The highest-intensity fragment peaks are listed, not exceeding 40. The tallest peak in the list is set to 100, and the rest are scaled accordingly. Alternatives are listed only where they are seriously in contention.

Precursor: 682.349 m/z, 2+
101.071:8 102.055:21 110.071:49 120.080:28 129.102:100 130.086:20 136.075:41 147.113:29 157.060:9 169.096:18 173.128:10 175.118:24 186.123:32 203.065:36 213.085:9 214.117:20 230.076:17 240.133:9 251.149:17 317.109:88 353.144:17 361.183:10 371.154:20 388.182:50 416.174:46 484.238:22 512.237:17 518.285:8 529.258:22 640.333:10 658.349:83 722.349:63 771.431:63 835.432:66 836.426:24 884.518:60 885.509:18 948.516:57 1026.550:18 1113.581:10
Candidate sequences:
1. SDNVLLGM[Oxidation]NGTVK 0.99
Explained intensity: 63% | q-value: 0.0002 | Precursor neutral mass: 1362.683 Da | Order taken from the database: S1-D2, G7-V12
Fragment matches: 129.102 y1-H2O, 130.086 y1-NH3, 147.113 y1, 203.065 b2, 317.109 b3, 388.182 a4, 416.174 b4, 512.237 b5-NH3, 529.258 b5, 658.349 y7-CH4SO, 722.349 y7, 771.431 y8-CH4SO, 835.432 y8, 884.518 y9-CH4SO, 948.516 y9

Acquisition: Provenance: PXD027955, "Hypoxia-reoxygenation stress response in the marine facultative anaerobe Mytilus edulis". Material from Mytilus edulis was analysed. Conditions of this sample: material: digestive gland mitochondria; extract: phosphoprotein enrichment; treatment: normoxic control. Protease for the digest: trypsin. Spectra were acquired on Q Exactive.